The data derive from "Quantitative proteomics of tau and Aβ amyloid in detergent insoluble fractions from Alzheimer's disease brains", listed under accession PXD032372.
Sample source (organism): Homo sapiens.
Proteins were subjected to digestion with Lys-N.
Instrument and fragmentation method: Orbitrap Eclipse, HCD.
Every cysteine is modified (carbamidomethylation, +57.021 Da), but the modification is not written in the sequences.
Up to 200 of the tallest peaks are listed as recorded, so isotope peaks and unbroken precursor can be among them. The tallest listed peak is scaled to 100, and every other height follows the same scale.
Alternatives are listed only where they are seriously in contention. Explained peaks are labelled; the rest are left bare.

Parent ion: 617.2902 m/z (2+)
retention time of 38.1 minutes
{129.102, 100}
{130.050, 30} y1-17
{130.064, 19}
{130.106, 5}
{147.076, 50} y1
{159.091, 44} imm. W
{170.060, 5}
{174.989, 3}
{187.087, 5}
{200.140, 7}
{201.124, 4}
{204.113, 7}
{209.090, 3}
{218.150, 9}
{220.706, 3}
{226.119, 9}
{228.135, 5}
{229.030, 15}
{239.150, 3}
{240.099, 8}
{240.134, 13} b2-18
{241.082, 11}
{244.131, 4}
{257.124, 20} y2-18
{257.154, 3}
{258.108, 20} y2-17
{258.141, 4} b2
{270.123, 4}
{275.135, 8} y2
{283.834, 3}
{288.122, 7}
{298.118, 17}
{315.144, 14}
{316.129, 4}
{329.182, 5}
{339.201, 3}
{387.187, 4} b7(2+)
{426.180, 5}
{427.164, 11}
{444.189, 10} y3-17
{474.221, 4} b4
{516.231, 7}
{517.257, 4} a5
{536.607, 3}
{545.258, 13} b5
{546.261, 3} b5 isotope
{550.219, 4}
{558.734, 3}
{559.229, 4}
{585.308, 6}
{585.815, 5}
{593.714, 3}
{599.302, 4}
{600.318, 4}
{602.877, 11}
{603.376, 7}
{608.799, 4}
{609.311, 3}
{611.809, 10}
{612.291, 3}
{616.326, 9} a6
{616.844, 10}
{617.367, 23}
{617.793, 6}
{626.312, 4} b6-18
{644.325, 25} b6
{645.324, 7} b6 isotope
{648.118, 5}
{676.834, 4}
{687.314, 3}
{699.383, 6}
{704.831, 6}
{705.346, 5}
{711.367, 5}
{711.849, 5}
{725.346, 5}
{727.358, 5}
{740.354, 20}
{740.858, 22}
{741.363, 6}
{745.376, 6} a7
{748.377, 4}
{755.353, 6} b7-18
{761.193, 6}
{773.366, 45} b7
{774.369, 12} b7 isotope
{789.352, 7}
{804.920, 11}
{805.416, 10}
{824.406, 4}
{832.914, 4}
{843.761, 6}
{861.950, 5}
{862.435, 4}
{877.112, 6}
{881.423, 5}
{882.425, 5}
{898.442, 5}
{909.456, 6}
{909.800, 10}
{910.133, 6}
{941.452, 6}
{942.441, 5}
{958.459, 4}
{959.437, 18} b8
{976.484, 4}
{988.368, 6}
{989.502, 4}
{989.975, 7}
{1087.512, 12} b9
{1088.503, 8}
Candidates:
- KESEAVEWQQ (confidence 0.99)
PTMs: none
Chemical formula: C53H80N14O20
Calculated mass: 1232.5673 Da
Mass error: -1.2 ppm
Bonds covered: 7 of 9
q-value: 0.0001
From protein: Moesin (MSN, P26038)
Residues: 438-447
Organism: Homo sapiens
Neutral mass: 1232.566 Da
Order not fixed by the main ion series: K1-E2, S3-E4